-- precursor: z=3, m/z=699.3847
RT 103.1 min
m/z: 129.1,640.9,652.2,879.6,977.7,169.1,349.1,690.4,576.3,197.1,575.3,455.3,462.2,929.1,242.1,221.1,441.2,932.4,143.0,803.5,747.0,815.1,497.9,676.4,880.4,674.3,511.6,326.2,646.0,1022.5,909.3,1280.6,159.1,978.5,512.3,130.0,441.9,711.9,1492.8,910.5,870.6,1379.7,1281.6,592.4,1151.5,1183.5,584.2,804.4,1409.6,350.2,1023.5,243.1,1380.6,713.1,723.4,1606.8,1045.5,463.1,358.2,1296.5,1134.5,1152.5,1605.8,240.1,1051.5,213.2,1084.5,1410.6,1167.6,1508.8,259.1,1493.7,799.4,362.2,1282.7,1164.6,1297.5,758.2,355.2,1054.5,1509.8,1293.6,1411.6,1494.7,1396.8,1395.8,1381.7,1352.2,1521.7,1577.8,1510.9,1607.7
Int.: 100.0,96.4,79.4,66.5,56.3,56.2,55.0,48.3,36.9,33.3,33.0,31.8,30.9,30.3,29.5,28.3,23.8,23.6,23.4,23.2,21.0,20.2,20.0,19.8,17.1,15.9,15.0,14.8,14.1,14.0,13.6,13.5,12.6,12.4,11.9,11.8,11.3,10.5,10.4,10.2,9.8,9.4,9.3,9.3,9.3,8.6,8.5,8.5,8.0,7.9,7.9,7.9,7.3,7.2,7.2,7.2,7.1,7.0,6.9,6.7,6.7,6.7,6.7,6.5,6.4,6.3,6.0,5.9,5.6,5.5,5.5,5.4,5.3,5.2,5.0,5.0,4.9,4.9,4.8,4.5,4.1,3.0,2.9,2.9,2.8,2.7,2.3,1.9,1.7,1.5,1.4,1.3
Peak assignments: y2 +SD = 221.1; y3 +K = 349.1; y4 +L = 462.2; y5 +L = 575.3; y6 +V = 674.3; y7 +E = 803.5; y8 +E = 932.4; y9 +L = 1045.5; y13++ = 815.1; y14++ +E = 879.6; y15++ +V = 929.1; y16++ +P = 977.7; y16+++ = 652.2; b2 +AA = 143.0; b3 +P = 240.1; b9 = 1051.5; b10 +L = 1164.6; b11 +E = 1293.6; b12++ +E = 711.9; b13 +V = 1521.7; y14-H2O++ = 870.6; imm(W) = 159.1; y3 13C = 350.2; y4 13C = 463.1; y7 13C = 804.4
Peptide matches:
1. AAPVELRQWLEEVLLKSD [99%]
Molecular formula: C95H154N24O29 | Error: +0.4 ppm | Backbone bonds with an ion: 12 of 17 | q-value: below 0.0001 | Measured neutral mass: 2095.132 Da | Order not fixed by the main ion series: L6-W9, S17-D18

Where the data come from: For digestion, trypsin was used. MS/MS on Orbitrap Fusion, fragmentation by HCD. Fragment tolerance: 0.5 m/z.